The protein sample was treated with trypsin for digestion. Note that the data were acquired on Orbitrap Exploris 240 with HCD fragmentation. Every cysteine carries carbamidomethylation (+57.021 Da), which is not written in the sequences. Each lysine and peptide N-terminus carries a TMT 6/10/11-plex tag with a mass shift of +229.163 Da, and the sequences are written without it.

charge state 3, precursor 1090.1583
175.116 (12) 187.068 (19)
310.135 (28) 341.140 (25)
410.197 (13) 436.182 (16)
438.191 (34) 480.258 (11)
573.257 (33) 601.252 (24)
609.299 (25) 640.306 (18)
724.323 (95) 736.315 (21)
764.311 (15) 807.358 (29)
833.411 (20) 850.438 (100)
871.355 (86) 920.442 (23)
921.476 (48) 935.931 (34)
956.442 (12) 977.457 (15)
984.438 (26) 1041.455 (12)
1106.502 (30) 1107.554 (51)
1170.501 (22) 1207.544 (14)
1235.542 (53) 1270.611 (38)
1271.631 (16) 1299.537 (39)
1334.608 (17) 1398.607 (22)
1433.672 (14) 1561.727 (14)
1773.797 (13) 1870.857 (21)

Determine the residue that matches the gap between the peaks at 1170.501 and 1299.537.
It works out to 129.036, which fits glutamate (E) (residue mass 129.043).

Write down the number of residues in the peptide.
Its length is 25 residues.

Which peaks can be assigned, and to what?
y(1) (175.116); internal GE (187.068); internal PPD (310.135); internal PDQ (341.140); internal PPDQ (438.191); b(2) (480.258); internal PPDQY (601.252); b(3) (609.299); y(5) (640.306); b(4) (724.323); internal PPDQYY (764.311); b(5)-64 (807.358); y(7)-17 (833.411); y(7) (850.438); b(5) (871.355); b(6)-64 (920.442); y(8) (921.476); y(15)(2+) (935.931); a(6) (956.442); b(7)-64 (977.457); b(6) (984.438); b(7) (1041.455); b(8)-64 (1106.502); y(9) (1107.554); b(8) (1170.501); b(9)-64 (1235.542); y(10) (1270.611); b(9) (1299.537); b(10)-64 (1334.608); b(10) (1398.607); y(11) (1433.672); y(12) (1561.727); y(14) (1773.797); y(15) (1870.857)

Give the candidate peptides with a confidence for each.
SYEDM[+15.9949]IGEEVPPDQYYWAPLAQHER, secure

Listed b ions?
b2, b3, b4, b5, b6, b7, b8, b9 and b10.

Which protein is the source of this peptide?
Catenin delta-1 (Ctnnd1, P30999), residues 320 to 344; number of other genes with the same peptide: 2.